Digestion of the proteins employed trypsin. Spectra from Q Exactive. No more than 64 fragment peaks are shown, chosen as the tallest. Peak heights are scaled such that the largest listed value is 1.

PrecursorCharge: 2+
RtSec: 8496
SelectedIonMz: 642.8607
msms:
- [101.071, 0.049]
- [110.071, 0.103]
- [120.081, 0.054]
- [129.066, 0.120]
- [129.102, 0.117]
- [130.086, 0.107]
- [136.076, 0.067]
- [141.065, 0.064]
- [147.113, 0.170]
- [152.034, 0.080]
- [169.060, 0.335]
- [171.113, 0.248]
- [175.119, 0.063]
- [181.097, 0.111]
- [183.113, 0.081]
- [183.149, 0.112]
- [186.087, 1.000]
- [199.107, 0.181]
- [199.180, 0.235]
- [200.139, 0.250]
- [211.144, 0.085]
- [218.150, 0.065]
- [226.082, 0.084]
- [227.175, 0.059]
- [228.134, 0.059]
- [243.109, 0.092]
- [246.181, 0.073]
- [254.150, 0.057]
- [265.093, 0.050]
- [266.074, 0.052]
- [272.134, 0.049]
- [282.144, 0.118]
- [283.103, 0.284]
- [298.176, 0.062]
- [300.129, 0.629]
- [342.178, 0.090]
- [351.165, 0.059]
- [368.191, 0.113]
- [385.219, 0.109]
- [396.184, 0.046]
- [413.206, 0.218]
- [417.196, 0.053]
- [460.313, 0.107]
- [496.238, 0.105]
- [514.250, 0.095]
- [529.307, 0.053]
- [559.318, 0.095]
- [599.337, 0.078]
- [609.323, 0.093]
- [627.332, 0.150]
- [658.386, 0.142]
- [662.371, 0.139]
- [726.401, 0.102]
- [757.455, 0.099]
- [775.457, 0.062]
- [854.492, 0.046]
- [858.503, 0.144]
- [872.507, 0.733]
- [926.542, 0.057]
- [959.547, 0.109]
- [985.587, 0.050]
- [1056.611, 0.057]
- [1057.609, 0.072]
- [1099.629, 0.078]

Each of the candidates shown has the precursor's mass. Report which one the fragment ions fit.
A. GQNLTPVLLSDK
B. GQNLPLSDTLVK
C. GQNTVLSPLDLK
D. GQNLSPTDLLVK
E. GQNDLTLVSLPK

Answer: B (GQNLPLSDTLVK). Ion matches (b and y): 6 for A, 10 for B, 5 for C, 7 for D and 5 for E.

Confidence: 99%
Peak labels: 147.113: y1, 246.181: y2, 460.313: y4, 662.371: y6, 775.457: y7, 872.507: y8, 985.587: y9, 1099.629: y10, 186.087: b2, 300.129: b3, 129.102: y1-H2O, 130.086: y1-NH3, 854.492: y8-H2O, 169.060: b2-NH3, 283.103: b3-NH3, 396.184: b4-NH3, 272.134: a3, 183.149: int. LP-CO, 200.139: int. NL-CO, 211.144: int. LP, 228.134: int. NL, 243.109: int. QN, 298.176: int. PLS, 413.206: int. PLSD, 417.196: int. LSDT, 514.250: int. PLSDT, 627.332: int. PLSDTL, 101.071: imm. Q
Another precursor seems to contribute: LLPTTVVNQVAK (2+), giving 218.150: y2, 227.175: b2, 559.318: y5, 658.386: y6, 757.455: y7, 858.503: y8, 959.547: y9, 1056.611: y10